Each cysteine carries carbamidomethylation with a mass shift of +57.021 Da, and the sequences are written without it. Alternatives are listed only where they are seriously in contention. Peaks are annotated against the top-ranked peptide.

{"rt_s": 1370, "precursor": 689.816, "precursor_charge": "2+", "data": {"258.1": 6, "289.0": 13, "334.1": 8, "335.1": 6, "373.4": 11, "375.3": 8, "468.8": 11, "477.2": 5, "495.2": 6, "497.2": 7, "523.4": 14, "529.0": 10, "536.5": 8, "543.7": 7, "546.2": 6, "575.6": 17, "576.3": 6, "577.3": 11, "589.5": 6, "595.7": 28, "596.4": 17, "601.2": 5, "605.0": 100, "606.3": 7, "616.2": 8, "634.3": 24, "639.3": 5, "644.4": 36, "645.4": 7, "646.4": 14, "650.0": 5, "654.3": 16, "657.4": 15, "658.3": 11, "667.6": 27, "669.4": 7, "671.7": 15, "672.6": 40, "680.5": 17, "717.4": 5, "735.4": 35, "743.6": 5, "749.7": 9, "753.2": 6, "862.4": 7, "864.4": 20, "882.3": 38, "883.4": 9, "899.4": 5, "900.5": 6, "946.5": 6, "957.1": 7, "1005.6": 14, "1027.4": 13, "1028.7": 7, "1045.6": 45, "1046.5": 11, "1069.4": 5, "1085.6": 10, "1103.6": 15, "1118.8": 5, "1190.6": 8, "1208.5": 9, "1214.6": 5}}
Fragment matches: 375.3 y(3) | 577.3 y(5) | 634.3 y(6) | 735.4 y(7) | 882.3 y(8) | 1045.6 y(9) | 523.4 y(9)++ | 1208.5 y(10) | 605.0 y(10)++ | 334.1 b(3) | 497.2 b(4) | 644.4 b(5) | 1103.6 b(10) | 258.1 y(2)-H2O | 864.4 y(8)-H2O | 1027.4 y(9)-H2O | 1190.6 y(10)-H2O | 899.4 b(8)-H2O | 1085.6 b(10)-H2O | 1214.6 b(11)-H2O | 616.2 a(5) or y(6)-H2O | 645.4 b(5) isotope | 883.4 y(8) isotope | 1046.5 y(9) isotope
Putative peptide: GIYYM(ox)TGDSVEK - 99%
Matched intensity: 52%; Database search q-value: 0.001; Protein match: Lipophosphoglycan biosynthetic protein, putative (Tb03.28C22.1060, Q57W94); Protein positions: 493-504; Observed mass: 1377.617 Da

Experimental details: Organism: Trypanosoma brucei. Conditions of this sample: material: cell lysate; treatment: affinity pull-down with TbUMSBP2 bait; extract: high-salt eluate, SDS-PAGE gel band, tryptic digest. The digestion used trypsin. Peptides were fragmented with CID and the spectra were recorded on LTQ Orbitrap. Fragments were measured at unit resolution, so match them within 0.5 m/z.